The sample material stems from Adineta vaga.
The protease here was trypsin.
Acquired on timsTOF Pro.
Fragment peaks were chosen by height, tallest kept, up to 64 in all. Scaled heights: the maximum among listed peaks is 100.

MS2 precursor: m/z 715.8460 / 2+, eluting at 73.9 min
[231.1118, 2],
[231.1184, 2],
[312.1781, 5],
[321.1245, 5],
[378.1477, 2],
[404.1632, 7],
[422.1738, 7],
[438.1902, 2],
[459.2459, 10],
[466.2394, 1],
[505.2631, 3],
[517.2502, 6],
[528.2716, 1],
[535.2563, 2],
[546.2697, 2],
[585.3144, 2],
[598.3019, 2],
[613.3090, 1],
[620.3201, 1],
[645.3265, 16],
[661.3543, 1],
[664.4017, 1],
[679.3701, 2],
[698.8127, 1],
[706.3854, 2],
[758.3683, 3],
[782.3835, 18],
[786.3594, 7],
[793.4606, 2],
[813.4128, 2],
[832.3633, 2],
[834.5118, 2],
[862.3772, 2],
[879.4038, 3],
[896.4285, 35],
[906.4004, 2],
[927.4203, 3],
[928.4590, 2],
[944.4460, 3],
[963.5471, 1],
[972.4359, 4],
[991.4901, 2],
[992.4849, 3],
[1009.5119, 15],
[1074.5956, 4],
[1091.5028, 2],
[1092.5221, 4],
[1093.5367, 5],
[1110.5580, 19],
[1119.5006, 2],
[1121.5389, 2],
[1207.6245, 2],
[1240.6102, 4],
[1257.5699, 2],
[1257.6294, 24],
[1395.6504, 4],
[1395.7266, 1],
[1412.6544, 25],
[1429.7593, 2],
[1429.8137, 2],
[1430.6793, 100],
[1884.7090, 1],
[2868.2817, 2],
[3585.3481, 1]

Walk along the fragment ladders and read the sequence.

The neutral mass calculated from the precursor m/z 715.8460 and charge 2+ is 1429.677 Da.

y-ion series, C-terminus onward, starting at 19.018 (water plus a proton):
y2 312.1781: +293.1603 = maybe H + R; order not shown
y3 459.2459: +147.0678 = F
y4 645.3265: +186.0806 = W
y5 782.3835: +137.0570 = H
y6 896.4285: +114.0450 = N
y7 1009.5119: +113.0834 = L/I
y8 1110.5580: +101.0461 = T
y9 1257.6294: +147.0714 = F
Subtracting the last y ion from MH+: 173.06 = M with the terminal +42.01

b ladder (N-terminus first), start = proton (1.007):
b? 321.1245: +320.1172 = an unread stretch
b? 422.1738: +101.0493 = T
b? 535.2563: +113.0825 = L/I
b? 786.3594: +251.1031 = maybe H + N; order not shown
b? 972.4359: +186.0765 = W
b? 1119.5006: +147.0647 = F
Last b ion to whole peptide (MH+, less water): 293.17 = maybe H + R; order not shown

Combined: [+42.0106]-MFTLNHWF<gap 293.1603>. These steps give only the mass of each gap. Read L as L or I.

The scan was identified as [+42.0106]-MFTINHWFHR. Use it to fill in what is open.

Gap 293.1603 -> HR (293.160)
Total: 1429.671 Da calculated, 1429.677 Da from the precursor.

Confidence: secure
Annotation:
| m/z | ion |
|---|---|
| 1430.6793 | p+ |
| 896.4285 | y6+ |
| 1257.6294 | y9+ |
| 1110.5580 | y8+ |
| 782.3835 | y5+ |
| 645.3265 | y4+ |
| 1009.5119 | y7+ |
| 459.2459 | y3+ |
| 786.3594 | b6+ |
| 422.1738 | b3+ |
| 404.1632 | b3-H2O+ |
| 517.2502 | b4-H2O+ |
| 321.1245 | b2+ |
| 1093.5367 | y8-NH3+ |
| 312.1781 | y2+ |
| 1240.6102 | y9-NH3+ |
| 972.4359 | b7+ |
| 505.2631 | y7++ |
| 879.4038 | y6-NH3+ |
| 758.3683 | a6+ |
| 992.4849 | y7-NH3+ |
| 944.4460 | a7+ |
| 438.1902 | int(NHW) |
| 1119.5006 | b8+ |
| 535.2563 | b4+ |
| 620.3201 | y9-H2O++ |
| 466.2394 | int(TINH) |